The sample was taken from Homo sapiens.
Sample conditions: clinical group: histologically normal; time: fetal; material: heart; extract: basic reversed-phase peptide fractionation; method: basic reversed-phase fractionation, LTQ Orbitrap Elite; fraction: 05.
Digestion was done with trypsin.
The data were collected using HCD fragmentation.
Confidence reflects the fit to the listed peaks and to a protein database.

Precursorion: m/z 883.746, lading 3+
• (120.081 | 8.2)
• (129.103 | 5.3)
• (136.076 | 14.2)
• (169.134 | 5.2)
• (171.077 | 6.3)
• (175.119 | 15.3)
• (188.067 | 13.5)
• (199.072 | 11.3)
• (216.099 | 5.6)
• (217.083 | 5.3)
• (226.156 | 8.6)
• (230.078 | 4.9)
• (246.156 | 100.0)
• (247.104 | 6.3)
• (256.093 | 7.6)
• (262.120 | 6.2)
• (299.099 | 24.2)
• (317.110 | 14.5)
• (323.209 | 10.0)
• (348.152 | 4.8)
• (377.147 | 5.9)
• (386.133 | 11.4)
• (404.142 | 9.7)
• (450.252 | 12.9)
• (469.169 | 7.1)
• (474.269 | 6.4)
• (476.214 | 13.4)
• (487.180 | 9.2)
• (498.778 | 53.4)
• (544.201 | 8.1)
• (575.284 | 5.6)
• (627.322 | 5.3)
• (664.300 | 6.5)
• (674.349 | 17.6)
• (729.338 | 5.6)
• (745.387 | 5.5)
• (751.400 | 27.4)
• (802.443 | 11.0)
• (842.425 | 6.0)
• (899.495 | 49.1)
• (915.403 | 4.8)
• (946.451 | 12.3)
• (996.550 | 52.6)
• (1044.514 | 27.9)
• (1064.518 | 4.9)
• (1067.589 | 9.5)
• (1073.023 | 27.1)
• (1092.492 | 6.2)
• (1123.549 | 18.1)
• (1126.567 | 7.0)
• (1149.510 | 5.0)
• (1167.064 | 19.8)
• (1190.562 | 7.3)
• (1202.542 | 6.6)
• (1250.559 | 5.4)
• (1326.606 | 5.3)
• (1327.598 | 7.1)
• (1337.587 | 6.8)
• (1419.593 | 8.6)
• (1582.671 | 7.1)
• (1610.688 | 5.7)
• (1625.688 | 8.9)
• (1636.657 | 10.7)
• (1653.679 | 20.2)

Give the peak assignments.
- 136.076: immonium Y
- 175.119: y1
- 188.067: b2
- 199.072: internal-SE-H2O
- 217.083: internal-SE
- 226.156: internal-PK
- 246.156: y2
- 299.099: b3-H2O
- 317.110: b3
- 323.209: internal-PPK
- 386.133: b4-H2O
- 404.142: b4
- 450.252: y8 2+
- 474.269: y4
- 487.180: b5-H2O
- 498.778: y9 2+
- 544.201: b6-H2O
- 674.349: y6
- 729.338: internal-PVTC[+57.0215]RD
- 802.443: y7
- 899.495: y8
- 946.451: y16 2+
- 996.550: y9
- 1044.514: y18 2+
- 1064.518: y19-NH3 2+
- 1067.589: y10
- 1073.023: y19 2+
- 1123.549: y20 2+
- 1167.064: y21 2+
- 1202.542: b22 2+
- 1419.593: b13
- 1625.688: a15
- 1636.657: b15-NH3
- 1653.679: b15

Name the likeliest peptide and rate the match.
[+43.0058]-GSESTGPVTC[+57.0215]RDEYAPPKAELDAR (0.99)

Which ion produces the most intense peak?
The ion y2 gives the peak at m/z 246.156; it corresponds to the last 2 residues (AR), charge 1+.